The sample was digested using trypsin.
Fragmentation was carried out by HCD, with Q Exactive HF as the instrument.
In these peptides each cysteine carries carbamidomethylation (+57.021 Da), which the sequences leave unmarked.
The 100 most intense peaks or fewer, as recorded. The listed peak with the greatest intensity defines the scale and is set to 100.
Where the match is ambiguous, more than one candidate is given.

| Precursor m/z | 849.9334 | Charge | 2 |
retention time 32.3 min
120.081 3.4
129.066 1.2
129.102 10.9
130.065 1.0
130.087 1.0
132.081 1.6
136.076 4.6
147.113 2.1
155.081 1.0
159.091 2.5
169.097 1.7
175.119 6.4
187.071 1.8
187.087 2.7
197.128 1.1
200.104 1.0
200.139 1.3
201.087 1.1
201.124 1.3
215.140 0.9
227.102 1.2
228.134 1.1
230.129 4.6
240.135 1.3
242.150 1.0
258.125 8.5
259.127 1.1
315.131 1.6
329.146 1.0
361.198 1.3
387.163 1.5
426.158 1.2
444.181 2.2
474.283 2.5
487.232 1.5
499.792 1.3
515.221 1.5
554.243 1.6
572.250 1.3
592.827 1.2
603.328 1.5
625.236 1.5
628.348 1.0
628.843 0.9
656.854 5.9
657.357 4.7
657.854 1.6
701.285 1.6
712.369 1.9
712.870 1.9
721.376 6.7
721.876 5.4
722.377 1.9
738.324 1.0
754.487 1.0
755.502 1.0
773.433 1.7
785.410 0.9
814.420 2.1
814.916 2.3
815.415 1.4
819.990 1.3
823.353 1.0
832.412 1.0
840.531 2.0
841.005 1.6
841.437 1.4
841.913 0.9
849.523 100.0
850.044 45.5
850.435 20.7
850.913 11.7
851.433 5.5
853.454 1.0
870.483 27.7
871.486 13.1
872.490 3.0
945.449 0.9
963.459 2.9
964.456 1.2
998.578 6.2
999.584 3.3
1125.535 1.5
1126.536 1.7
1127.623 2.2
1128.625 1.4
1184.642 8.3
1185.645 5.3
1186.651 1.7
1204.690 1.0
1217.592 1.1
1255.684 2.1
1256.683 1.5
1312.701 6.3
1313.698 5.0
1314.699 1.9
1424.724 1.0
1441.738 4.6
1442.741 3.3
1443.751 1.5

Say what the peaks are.
175.119 [y1]; 361.198 [y2]; 474.283 [y3]; 603.328 [y4]; 773.433 [y6]; 870.483 [y7]; 998.578 [y8]; 499.792 [y8++]; 1127.623 [y9]; 1184.642 [y10]; 592.827 [y10++]; 1255.684 [y11]; 628.348 [y11++]; 1312.701 [y12]; 656.854 [y12++]; 1441.738 [y13]; 721.376 [y13++]; 814.420 [y14++]; 258.125 [b2]; 387.163 [b3]; 444.181 [b4]; 515.221 [b5]; 572.250 [b6]; 701.285 [b7]; 853.454 [y7-NH3]; 1424.724 [y13-NH3]; 712.369 [y13-H2O++]; 712.870 [y13-NH3++]; 554.243 [b6-H2O]; 230.129 [a2]; 487.232 [a5]; 841.437 [parent-NH3++]; 129.066 [internal GA]; 155.081 [internal PG]; 187.071 [internal EG]; 315.131 [internal EGAG]; 159.091 [immonium W]; 259.127 [b2 isotope]; 657.357 [y12++ isotope]; 657.854 [y12++ 2nd isotope]; 721.876 [y13++ isotope]; 722.377 [y13++ 2nd isotope]; 814.916 [y14++ isotope]; 815.415 [y14++ 2nd isotope]; 871.486 [y7 isotope]; 872.490 [y7 2nd isotope]; 999.584 [y8 isotope]; 1128.625 [y9 isotope]; 1185.645 [y10 isotope]; 1186.651 [y10 2nd isotope]; 1256.683 [y11 isotope]; 1313.698 [y12 isotope]; 1314.699 [y12 2nd isotope]; 1442.741 [y13 isotope]; 1443.751 [y13 2nd isotope]

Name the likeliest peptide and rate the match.
* AWEGAGEKPGLEIWR: 99%

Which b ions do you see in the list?
b2, b3, b4, b5, b6 and b7.

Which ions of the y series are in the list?
y1, y2, y3, y4, y6, y7, y8, y9, y10, y11, y12, y13 and y14.

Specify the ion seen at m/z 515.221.
It is b5 at m/z 515.221: the first 5 residues (AWEGA), charge 1+.